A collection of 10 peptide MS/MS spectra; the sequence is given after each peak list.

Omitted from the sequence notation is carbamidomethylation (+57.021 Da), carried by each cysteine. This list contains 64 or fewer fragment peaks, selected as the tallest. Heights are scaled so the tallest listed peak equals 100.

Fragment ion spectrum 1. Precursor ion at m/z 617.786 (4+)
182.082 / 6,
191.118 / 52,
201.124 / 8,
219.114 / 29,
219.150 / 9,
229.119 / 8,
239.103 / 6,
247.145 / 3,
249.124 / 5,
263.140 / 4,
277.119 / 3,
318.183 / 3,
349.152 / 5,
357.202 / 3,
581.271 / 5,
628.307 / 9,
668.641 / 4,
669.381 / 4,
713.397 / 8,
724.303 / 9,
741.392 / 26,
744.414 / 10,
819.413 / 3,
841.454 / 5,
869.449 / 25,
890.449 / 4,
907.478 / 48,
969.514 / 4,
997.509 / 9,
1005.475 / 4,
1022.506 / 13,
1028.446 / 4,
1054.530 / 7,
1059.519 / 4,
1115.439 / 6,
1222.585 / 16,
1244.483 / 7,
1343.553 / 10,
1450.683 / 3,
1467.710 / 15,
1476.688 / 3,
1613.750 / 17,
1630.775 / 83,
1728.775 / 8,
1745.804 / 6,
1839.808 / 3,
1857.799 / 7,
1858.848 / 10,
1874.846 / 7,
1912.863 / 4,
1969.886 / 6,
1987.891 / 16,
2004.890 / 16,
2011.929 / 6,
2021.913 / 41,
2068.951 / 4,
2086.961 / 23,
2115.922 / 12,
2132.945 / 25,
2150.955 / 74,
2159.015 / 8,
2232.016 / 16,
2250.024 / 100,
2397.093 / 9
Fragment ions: y1 = 182.082; y2 = 239.103; y5 = 581.271; y8 = 907.478; y9 = 1022.506; y11 = 1222.585; y14 = 1630.775; y15 = 1745.804; y16 = 1874.846; y17 = 2021.913; y18 = 2150.955; y19 = 2250.024; y20 = 2397.093; b2 = 219.114; b3 = 318.183; y7-NH3 = 819.413; y8-NH3 = 890.449; y9-NH3 = 1005.475; y13-NH3 = 1476.688; y14-NH3 = 1613.750; y15-NH3 = 1728.775; y17-NH3 = 2004.890; y18-H2O = 2132.945; y19-H2O = 2232.016; a2 = 191.118; int VE-CO = 201.124; int FV-CO = 219.150; int VE = 229.119; int FV = 247.145; int EF-CO = 249.124; int EF = 277.119
Candidate peptides:
#1 AFVEFEDHRDAEDAVRARDGY: 0.99

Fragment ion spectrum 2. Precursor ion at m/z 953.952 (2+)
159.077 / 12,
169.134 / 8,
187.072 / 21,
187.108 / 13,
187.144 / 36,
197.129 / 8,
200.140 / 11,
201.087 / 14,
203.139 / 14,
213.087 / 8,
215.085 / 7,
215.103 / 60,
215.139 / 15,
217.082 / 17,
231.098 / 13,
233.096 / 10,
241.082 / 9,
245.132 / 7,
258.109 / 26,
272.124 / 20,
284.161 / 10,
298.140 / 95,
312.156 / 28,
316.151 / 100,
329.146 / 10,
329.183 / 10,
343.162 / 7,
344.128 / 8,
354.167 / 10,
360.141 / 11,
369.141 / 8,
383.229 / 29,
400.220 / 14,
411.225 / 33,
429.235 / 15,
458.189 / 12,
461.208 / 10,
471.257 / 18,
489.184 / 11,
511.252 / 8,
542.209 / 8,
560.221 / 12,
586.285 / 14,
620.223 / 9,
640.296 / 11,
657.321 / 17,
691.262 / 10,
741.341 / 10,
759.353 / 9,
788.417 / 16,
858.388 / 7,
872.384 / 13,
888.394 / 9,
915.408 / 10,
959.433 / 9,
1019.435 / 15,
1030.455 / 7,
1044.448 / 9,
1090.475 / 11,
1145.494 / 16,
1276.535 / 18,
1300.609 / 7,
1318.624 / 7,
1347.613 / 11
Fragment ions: y2 = 203.139; y8 = 788.417; b2 = 215.103; b3 = 316.151; b4 = 429.235; b12 = 1318.624; b3-H2O = 298.140; b4-H2O = 411.225; b12-H2O = 1300.609; a2 = 187.108; int AAD = 258.109; int AEA = 272.124; int AADA = 329.146; int EAK = 329.183; int AEAA = 343.162; int TEE = 360.141; int EAKA = 400.220; int DTIM = 461.208; int TEEE = 489.184
Candidate peptides:
#1 VDTIMTEEEAKAEAADAL: 0.90

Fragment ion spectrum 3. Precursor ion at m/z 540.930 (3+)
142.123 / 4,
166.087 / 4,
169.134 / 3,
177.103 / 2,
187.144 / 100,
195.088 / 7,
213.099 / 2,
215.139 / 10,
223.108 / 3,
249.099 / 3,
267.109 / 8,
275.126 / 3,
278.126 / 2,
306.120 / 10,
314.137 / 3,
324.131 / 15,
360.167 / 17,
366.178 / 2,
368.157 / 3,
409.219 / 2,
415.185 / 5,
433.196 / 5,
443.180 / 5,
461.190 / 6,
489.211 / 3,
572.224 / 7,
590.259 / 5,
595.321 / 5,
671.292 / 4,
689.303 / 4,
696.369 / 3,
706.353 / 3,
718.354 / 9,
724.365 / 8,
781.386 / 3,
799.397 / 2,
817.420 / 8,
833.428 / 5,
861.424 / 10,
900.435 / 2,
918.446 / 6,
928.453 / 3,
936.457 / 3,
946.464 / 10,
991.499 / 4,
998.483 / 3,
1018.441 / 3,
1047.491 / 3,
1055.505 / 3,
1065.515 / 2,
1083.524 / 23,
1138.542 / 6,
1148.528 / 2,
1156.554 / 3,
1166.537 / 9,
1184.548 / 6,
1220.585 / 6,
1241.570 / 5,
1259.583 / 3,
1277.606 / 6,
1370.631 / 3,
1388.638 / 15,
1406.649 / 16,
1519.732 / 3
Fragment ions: y1 = 166.087; y2 = 223.108; y3 = 360.167; y4 = 489.211; y5 = 590.259; y6 = 718.354; y7 = 817.420; y7++ = 409.219; y8 = 946.464; y9 = 1083.524; y10 = 1220.585; y11 = 1277.606; y12 = 1406.649; y13 = 1519.732; b2 = 215.139; y8-H2O = 928.453; y9-H2O = 1065.515; y12-H2O = 1388.638; a2 = 187.144; int GH = 195.088; int HE-H2O = 249.099; int HE = 267.109; int HH = 275.126; int EGH-H2O = 306.120; int EGH = 324.131; int HEV = 366.178; int TEH = 368.157; int EGHH = 461.190
Candidate peptides:
#1 TIEGHHEVKTEHGF: 0.99

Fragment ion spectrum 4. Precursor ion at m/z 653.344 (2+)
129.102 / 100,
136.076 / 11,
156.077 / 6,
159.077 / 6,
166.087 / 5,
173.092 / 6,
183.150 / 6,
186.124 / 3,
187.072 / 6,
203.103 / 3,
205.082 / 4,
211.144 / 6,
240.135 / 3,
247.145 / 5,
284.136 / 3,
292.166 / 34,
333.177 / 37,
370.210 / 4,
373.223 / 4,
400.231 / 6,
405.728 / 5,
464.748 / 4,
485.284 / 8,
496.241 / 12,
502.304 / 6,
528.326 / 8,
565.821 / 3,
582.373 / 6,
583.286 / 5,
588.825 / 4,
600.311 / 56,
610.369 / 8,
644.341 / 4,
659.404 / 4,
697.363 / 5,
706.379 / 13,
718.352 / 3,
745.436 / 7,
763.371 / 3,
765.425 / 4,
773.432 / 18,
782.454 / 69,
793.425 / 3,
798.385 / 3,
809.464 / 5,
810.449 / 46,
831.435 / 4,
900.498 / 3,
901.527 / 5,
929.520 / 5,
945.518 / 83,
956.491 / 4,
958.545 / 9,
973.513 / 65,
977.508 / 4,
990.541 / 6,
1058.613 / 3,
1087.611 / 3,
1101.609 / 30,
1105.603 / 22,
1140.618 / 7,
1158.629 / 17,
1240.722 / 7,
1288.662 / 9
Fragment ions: y2 = 205.082; y3 = 333.177; y4 = 496.241; y6 = 706.379; y8 = 977.508; y9 = 1105.603; b4 = 485.284; b5 = 600.311; b6 = 697.363; b7 = 810.449; b7++ = 405.728; b8 = 973.513; b9 = 1101.609; b10 = 1158.629; y2-H2O = 187.072; b5-NH3 = 583.286; b7-NH3 = 793.425; b8-NH3 = 956.491; b10-H2O = 1140.618; a2 = 173.092; a7 = 782.454; a8 = 945.518; precursor-H2O++ = 644.341; int PI-CO = 183.150; int KG = 186.124; int PI = 211.144; int YK = 292.166; int KRD = 400.231; int PIYK = 502.304; immonium Y = 136.076
Candidate peptides:
#1 AEKRDPIYKGE: 0.99

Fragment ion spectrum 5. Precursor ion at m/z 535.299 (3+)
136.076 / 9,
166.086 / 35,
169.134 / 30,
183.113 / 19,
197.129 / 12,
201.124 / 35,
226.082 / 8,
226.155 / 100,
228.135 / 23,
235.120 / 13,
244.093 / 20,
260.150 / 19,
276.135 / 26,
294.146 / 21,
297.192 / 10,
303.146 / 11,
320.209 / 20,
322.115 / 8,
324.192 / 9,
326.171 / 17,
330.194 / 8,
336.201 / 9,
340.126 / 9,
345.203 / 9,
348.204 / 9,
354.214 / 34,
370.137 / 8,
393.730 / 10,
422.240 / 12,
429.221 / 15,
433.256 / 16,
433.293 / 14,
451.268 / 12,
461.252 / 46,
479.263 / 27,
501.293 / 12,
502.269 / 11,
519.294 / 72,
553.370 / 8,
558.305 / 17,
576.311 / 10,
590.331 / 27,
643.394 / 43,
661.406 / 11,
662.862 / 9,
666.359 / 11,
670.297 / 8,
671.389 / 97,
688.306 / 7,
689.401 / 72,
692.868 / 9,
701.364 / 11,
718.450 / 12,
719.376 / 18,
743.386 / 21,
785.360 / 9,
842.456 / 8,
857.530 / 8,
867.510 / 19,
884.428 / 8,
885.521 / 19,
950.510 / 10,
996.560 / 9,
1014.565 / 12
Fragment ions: y1 = 166.086; y2 = 294.146; y3 = 422.240; y4 = 519.294; y4++ = 260.150; y5 = 590.331; y6 = 719.376; b4 = 479.263; b5 = 576.311; b6 = 689.401; b6++ = 345.203; b7++ = 393.730; b8 = 885.521; b9 = 1014.565; y2-H2O = 276.135; y4-NH3 = 502.269; y6-H2O = 701.364; b3-H2O = 324.192; b4-H2O = 461.252; b5-H2O = 558.305; b6-H2O = 671.389; b6-H2O++ = 336.201; b8-H2O = 867.510; b9-H2O = 996.560; a2 = 201.124; a4 = 451.268; a6 = 661.406; a8 = 857.530; int PV-CO = 169.134; int PV = 197.129; int PK = 226.155; int HP = 235.120; int APK = 297.192; int PVE = 326.171; int IHP = 348.204; int PKQ = 354.214
Candidate peptides:
#1 EVIHPLPVEAPKQF: 0.99

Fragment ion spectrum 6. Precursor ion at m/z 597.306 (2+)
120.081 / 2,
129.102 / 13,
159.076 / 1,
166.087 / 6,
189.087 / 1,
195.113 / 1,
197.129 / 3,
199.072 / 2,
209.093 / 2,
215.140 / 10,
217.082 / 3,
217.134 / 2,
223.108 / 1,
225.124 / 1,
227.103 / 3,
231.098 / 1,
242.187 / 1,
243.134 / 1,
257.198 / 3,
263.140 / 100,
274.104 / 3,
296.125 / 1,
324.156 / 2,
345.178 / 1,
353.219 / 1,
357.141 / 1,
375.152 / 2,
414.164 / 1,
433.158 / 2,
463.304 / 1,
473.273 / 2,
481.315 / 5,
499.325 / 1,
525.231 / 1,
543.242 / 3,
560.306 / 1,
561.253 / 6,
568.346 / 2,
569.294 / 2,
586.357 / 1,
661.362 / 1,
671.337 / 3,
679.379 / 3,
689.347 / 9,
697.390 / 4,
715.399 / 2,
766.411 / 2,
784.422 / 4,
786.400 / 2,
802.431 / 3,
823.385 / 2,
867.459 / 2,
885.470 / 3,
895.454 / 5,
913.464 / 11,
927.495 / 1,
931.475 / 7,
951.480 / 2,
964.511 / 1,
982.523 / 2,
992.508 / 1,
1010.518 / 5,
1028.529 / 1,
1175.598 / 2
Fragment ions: y1 = 166.087; y2 = 263.140; y7 = 823.385; y8 = 951.480; b2 = 243.134; b4 = 499.325; b5 = 586.357; b6 = 715.399; b7 = 802.431; b8 = 931.475; b9 = 1028.529; b2-H2O = 225.124; b3-H2O = 353.219; b4-H2O = 481.315; b5-H2O = 568.346; b6-H2O = 697.390; b7-H2O = 784.422; b8-H2O = 913.464; b9-H2O = 1010.518; a2 = 215.140; int SE-CO = 189.087; int SE-H2O = 199.072; int EP-H2O = 209.093; int SE = 217.082; int EP = 227.103; int LK = 242.187; int KK = 257.198; int KSE = 345.178; int SESE = 433.158; int KKSE = 473.273; immonium F = 120.081
Candidate peptides:
#1 ELKKSESEPF: 0.99

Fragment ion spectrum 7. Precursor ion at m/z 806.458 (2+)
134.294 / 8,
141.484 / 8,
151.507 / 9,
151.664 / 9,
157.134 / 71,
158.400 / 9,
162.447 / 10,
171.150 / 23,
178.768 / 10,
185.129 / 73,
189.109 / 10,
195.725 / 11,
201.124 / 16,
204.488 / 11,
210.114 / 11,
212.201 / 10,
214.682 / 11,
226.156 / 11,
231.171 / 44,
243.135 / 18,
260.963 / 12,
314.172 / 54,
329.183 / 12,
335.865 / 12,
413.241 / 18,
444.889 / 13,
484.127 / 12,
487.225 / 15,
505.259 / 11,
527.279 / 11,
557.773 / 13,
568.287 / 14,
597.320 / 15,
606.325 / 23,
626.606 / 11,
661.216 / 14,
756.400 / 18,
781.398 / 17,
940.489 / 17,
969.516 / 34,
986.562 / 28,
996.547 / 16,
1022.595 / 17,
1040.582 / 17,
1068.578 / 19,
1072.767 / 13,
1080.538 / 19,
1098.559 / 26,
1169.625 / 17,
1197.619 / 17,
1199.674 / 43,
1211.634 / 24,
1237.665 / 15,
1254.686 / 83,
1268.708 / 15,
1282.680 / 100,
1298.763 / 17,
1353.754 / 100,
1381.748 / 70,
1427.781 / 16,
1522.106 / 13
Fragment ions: y2 = 231.171; y9 = 986.562; y11 = 1199.674; y12 = 1298.763; y13 = 1427.781; b2 = 185.129; b3 = 314.172; b4 = 413.241; b5 = 527.279; b9 = 996.547; b11 = 1211.634; b11++ = 606.325; b12 = 1282.680; b13 = 1381.748; b11-H2O++ = 597.320; a2 = 157.134; a12 = 1254.686; a13 = 1353.754; int IE = 243.135; int RDQS = 487.225
Candidate peptides:
#1 AIEVNVVRDQSAVVL: 0.99

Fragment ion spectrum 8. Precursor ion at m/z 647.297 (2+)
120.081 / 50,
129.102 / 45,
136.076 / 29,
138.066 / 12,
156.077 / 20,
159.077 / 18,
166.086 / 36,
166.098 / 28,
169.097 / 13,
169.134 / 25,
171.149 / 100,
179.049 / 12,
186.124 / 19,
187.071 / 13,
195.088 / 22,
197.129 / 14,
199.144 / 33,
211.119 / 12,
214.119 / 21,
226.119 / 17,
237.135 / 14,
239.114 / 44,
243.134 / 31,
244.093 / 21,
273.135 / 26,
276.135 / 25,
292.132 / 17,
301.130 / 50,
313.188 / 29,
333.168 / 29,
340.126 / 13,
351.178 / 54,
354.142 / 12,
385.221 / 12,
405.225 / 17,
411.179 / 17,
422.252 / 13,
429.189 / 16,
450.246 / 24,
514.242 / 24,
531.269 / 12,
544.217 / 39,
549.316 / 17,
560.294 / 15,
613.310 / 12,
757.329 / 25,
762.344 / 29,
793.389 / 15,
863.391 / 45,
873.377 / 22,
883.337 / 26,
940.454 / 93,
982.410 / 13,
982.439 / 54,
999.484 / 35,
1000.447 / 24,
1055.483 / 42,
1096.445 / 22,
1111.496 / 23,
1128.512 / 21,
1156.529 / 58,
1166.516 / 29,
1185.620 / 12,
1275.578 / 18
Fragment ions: y1 = 166.086; y7 = 940.454; y8 = 1055.483; y9 = 1156.529; b2 = 239.114; b3 = 354.142; b8 = 1000.447; b9 = 1128.512; y2-H2O = 276.135; b8-H2O = 982.439; a2 = 211.119; int DIR = 385.221; immonium F = 120.081
Candidate peptides:
#1 HTDIRDFDQF: 0.99

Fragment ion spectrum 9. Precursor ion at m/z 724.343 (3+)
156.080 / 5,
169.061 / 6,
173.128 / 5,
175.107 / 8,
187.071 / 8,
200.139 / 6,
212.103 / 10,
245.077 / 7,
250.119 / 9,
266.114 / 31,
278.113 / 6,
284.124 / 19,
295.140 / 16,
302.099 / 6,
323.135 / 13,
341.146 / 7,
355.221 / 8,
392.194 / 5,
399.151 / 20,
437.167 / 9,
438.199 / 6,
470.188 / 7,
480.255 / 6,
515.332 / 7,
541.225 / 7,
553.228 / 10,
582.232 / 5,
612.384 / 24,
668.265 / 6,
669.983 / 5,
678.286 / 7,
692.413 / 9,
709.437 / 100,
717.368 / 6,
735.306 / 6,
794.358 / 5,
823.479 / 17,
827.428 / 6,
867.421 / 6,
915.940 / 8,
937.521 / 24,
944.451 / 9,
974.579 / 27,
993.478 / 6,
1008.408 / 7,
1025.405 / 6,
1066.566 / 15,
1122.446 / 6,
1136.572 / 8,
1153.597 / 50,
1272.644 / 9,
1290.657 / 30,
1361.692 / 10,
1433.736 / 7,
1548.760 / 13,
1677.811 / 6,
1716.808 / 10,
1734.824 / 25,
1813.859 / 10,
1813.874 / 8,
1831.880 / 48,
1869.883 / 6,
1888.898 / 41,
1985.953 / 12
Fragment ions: y4 = 515.332; y5 = 612.384; y6 = 709.437; y6++ = 355.221; y7 = 823.479; y8 = 937.521; y9 = 1066.566; y10 = 1153.597; y11 = 1290.657; y12 = 1361.692; y16++ = 867.421; y17++ = 915.940; y18++ = 944.451; b2 = 187.071; b3 = 284.124; b4 = 341.146; b5 = 438.199; b12++ = 553.228; y6-NH3 = 692.413; y10-NH3 = 1136.572; y11-H2O = 1272.644; y16-NH3 = 1716.808; y17-NH3 = 1813.859; y18-H2O = 1869.883; b2-H2O = 169.061; b3-H2O = 266.114; b4-H2O = 323.135; int NP = 212.103; int ED = 245.077; int GED = 302.099; int PGED = 399.151; int PGEDA = 470.188; int PGEDAA = 541.225
Candidate peptides:
#1 EGPGPGEDAAHSENNPPRNLL: 0.99

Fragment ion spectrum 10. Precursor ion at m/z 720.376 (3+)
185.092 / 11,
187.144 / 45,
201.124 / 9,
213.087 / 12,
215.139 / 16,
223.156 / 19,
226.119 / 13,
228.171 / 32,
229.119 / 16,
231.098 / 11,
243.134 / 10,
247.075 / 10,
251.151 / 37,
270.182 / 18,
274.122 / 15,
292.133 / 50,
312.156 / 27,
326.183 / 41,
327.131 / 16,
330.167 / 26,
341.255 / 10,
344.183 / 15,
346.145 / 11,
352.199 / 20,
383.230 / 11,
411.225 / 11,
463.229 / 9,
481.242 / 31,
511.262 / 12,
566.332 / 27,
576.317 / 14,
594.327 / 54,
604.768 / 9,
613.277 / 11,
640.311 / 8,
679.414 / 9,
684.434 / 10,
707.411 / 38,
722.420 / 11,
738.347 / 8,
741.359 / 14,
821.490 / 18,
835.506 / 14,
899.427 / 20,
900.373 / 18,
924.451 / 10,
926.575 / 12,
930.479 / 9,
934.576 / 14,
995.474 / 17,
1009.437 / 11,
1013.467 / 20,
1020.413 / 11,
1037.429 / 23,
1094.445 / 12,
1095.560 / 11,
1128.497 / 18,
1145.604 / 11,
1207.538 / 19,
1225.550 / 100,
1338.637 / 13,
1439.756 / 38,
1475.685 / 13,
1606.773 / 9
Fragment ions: y3 = 326.183; y5 = 511.262; y6 = 640.311; y7 = 741.359; y9 = 899.427; y10 = 1013.467; y11 = 1128.497; y12 = 1225.550; y12++ = 613.277; y13 = 1338.637; y14 = 1475.685; y14++ = 738.347; b2 = 228.171; b3 = 341.255; b6 = 684.434; b7 = 821.490; b8 = 934.576; y12-H2O = 1207.538; y12-NH3++ = 604.768; int PDN = 327.131; int IET = 344.183; int TIH = 352.199; int HLPD = 463.229; int ETIH = 481.242
Candidate peptides:
#1 VKIETIHLPDNGTTENAHGL: 0.99

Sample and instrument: Species of origin: Caenorhabditis elegans. Enzymatic digestion was performed using chymotrypsin.